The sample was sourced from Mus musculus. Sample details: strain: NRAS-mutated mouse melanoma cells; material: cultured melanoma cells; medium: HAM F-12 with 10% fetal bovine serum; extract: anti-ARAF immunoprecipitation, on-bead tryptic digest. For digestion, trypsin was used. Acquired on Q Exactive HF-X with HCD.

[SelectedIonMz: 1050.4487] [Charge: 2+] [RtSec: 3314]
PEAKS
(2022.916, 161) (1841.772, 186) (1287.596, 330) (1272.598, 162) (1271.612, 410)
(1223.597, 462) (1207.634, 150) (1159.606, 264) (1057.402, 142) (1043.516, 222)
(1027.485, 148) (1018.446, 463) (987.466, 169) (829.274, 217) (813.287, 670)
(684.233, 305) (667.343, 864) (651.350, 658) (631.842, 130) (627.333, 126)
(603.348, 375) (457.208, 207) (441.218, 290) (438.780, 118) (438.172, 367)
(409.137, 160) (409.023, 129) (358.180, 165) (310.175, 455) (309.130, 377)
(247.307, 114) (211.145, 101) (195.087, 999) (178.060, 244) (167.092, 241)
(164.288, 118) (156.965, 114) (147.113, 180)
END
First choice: GHNEMDEPM[Oxidation]FTQPLM[Oxidation]YK - 0.75 or GHNEM[Oxidation]DEPMFTQPLM[Oxidation]YK - 0.20
The fragments leave the site open.
Observed mass: 2098.883 Da
Assignments for the first candidate:
y1+ 147.113
y2+ 310.175
y3+ 457.208
y5+ 667.343
y8+ 1043.516
y10+ 1287.596
b2+ 195.087
b3+ 309.130
b4+ 438.172
b6+ 684.233
b7+ 813.287
y5-CH4SO+ 603.348
a2+ 167.092
parent-CH4SO++ 1018.446
internal-PL 211.145
internal-PLM[Oxidation] 358.180